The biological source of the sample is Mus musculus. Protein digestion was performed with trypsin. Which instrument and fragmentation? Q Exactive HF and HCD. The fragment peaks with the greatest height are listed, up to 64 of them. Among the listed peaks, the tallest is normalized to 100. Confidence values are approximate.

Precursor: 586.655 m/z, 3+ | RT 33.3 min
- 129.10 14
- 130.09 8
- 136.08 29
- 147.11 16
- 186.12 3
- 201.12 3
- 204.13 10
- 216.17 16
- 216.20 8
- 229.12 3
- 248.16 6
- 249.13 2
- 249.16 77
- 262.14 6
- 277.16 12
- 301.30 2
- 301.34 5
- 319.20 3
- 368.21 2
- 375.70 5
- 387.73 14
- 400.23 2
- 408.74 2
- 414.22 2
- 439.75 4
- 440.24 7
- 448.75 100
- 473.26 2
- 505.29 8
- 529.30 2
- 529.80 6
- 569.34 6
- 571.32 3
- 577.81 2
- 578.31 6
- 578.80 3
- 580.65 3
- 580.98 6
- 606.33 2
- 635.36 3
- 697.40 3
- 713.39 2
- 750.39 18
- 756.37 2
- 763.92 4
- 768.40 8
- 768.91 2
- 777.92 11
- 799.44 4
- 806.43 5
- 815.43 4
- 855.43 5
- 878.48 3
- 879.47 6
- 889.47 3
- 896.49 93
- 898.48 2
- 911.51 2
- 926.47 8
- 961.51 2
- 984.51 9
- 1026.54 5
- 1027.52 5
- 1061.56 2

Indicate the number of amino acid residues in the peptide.
Length: 16 residues.

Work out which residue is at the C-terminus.
Lysine (K).

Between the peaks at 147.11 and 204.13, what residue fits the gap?
The gap equals 57.02 and corresponds to glycine (G), which has a residue mass of 57.02.

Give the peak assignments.
- y1, 147.11
- y7++, 387.73
- y1-H2O, 129.10
- b14++, 777.92
- y2, 204.13
- b9, 984.51
- y1-NH3, 130.09
- precursor-NH3+++, 580.98
- b5, 569.34
- b15++, 806.43
- b6, 697.40
- precursor-H2O+++, 580.65
- y8, 889.47
- y2-H2O, 186.12
- y10, 1061.56
- b14-H2O++, 768.91
- y5-H2O, 529.30
- b11++, 606.33
- b13++, 713.39

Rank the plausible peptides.
  IREVAQTADARLTEGK, 99%

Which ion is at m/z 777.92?
m/z 777.92 is due to b14++, that is, the first 14 residues (IREVAQTADARLTE), charge 2+.

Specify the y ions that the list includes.
y1, y2, y7, y8 and y10.